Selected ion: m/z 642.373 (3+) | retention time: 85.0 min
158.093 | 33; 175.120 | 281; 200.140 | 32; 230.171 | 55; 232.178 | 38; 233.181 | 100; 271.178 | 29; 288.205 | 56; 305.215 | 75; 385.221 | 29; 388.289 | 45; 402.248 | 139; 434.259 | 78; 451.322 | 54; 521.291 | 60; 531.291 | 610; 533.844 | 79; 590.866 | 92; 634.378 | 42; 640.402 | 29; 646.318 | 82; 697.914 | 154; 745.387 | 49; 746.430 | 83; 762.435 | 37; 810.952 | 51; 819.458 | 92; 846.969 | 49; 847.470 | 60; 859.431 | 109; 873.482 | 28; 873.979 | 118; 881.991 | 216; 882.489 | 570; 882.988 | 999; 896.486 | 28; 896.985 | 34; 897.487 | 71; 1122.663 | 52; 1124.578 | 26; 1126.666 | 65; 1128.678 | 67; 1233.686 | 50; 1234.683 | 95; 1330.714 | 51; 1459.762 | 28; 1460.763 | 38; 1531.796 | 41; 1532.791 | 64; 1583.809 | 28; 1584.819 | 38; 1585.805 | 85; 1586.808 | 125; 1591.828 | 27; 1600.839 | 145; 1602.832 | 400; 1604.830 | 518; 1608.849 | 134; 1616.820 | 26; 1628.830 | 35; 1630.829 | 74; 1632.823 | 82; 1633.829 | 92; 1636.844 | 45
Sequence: [TMTpro]-ESLK[TMTpro]NVDENIR
Conf.: almost certain
PTMs: a TMTpro tag on the N-terminus and a TMTpro tag on K4
Elemental formula: C70[13C]14H143N19[15N]4O27
Calculated monoisotopic mass: 1924.0875 Da
Share of listed intensity explained: 31%
Backbone bonds with an ion: 10 of 10
Organism: Mus musculus
Measured neutral mass: 1924.097 Da
Order taken from the database: none
Peak labels: 158.093 = y1-17, 175.120 = y1, 271.178 = y2-17, 288.205 = y2, 305.215 = tag ion, 385.221 = y3-17, 402.248 = y3, 434.259 = b1, 521.291 = b2, 531.291 = y4, 533.844 = b4(2+), 590.866 = b5(2+), 634.378 = b3, 640.402 = b6(2+), 646.318 = y5, 697.914 = b7(2+), 745.387 = y6, 746.430 = y10(2+), 762.435 = b8(2+), 819.458 = b9(2+), 859.431 = y7

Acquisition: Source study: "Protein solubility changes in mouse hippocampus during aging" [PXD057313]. The biological source of the sample is Mus musculus. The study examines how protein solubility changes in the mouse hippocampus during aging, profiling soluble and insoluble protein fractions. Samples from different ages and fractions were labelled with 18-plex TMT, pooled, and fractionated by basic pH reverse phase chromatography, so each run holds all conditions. Hippocampal tissue fractions run on short gels, in-gel trypsin digestion, TMT18-plex labelling, pooled, basic pH RP fractionation, nano C18 90 min gradient LC-MS/MS on Orbitrap Exploris 480, data-dependent HCD. The sample: run type: fraction series; material: hippocampus; fraction: 40. Proteolysis: trypsin. The fragmentation method was HCD, and the measurements were made on Orbitrap Exploris 480.